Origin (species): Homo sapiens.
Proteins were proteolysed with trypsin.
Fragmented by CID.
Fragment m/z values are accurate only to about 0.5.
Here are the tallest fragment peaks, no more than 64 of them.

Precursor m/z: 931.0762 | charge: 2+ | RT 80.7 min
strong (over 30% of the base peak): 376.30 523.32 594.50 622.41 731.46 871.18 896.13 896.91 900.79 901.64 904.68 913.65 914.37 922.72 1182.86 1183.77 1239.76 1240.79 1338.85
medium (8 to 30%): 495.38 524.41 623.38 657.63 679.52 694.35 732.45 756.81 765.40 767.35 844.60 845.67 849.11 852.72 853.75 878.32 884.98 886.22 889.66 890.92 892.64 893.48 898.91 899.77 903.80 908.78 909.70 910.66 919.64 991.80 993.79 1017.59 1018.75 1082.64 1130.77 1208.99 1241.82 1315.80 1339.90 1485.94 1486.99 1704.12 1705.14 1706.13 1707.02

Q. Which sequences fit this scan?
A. (tmt)-VGHVGPLQIGQAVK(tmt)
ID confidence: 99%
Other possibilities: n/a

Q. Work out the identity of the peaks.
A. y1 at 376.30 | a3 at 495.38 | b3 at 523.32 | b3 iso1 at 524.41 | b10²⁺ or a4 at 594.50 | b4 at 622.41 | b4 iso1 at 623.38 | b5 at 679.52 | y5 at 731.46 | y5 iso1 at 732.45 | y6 at 844.60 | b7 at 889.66 | b8 at 1017.59 | b8 iso1 at 1018.75 | b9 at 1130.77 | y9 at 1182.86 | y9 iso1 at 1183.77 | y10 at 1239.76 | b11 at 1315.80 | y11 at 1338.85 | y11 iso1 at 1339.90 | b13 at 1485.94 | b13 iso1 at 1486.99

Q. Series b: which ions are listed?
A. b3, b4, b5, b7, b8, b9, b11 and b13.